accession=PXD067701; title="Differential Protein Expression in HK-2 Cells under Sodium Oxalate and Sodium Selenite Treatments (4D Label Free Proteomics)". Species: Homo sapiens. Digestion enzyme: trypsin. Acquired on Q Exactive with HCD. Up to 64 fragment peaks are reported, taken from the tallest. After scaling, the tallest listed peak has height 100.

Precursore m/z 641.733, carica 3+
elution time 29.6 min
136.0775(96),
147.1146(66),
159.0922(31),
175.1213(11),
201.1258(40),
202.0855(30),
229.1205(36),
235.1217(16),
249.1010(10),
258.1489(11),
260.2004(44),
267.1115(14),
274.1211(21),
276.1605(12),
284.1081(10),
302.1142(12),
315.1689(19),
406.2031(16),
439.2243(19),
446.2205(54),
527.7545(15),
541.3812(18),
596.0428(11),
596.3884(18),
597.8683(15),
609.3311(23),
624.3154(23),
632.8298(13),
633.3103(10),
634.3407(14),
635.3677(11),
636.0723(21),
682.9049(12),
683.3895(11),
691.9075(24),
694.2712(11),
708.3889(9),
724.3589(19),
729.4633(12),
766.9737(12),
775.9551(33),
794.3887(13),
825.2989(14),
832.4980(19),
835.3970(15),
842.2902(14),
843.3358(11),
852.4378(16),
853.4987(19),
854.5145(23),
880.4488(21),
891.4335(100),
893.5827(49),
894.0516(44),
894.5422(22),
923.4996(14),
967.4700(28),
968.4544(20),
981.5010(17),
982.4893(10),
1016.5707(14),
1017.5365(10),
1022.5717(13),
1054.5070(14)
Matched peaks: 147.1146 y1 +K, 260.2004 y2 +L, 541.3812 y5 +PAI, 597.8683 y12++, 596.0428 y17+++, 235.1217 b2 +HP, 729.4633 b6, 635.3677 b12++, 691.9075 b13++ +I, 775.9551 b15++ +PA, 832.4980 b16++ +I, 682.9049 b13-H2O++, 683.3895 b13-NH3++
Best match: HPIRPKPPSATSIPAILK (moderate)